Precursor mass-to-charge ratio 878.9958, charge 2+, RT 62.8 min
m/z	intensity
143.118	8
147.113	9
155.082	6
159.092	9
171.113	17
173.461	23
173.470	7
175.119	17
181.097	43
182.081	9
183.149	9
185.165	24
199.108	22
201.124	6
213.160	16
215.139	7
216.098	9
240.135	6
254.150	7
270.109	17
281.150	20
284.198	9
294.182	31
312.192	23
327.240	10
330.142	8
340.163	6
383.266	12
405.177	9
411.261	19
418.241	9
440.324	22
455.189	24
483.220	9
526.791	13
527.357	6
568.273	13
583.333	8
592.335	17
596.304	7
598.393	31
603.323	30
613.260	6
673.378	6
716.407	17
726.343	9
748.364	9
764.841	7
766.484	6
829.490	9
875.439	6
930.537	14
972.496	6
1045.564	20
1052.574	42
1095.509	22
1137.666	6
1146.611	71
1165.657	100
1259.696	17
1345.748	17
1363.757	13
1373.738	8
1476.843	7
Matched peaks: b(12) 1165.657 | b(11) 1052.574 | b(6) 598.393 | int(LPT-H2O) 294.182 | int(PAGND) 455.189 | int(LPT) 312.192 | b(4) 440.324 | y(2) 281.150 | int(PTIV) 411.261 | b(14)-H2O 1345.748 | y(5) 592.335 | b(11)^2 526.791 | int(PAGNDL) 568.273 | b(14) 1363.757 | b(3) 327.240 | y(1) 182.081 | b(12)^2 583.333 | b(15) 1476.843 | b(8) 766.484 | a(12) 1137.666 | b(14)-H2O^2 673.378 | b(5) 527.357 | int(APA) 240.135 | int(PAGN) 340.163
Peptide: KVVISAPAGNDLPTIVY
Conf.: 0.99
Close rivals: none close
Explained intensity: 45% | Bonds covered: 10 of 16 | Observed mass: 1755.977 Da | Cleavage: one end was not made by the enzyme | Residues the ladder does not order: K1-V3, P7-A8, G9-D11, P13-T14

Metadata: Experimental condition: organism: mouse gut microbiome with Escherichia coli spike-in; material: feces peptides spiked with E. coli peptides; treatment: 13C-labeled E. coli peptide spike-in; dose: 2 atom% 13C. Cleavage enzyme: trypsin. Run on Orbitrap Fusion, fragmented with HCD.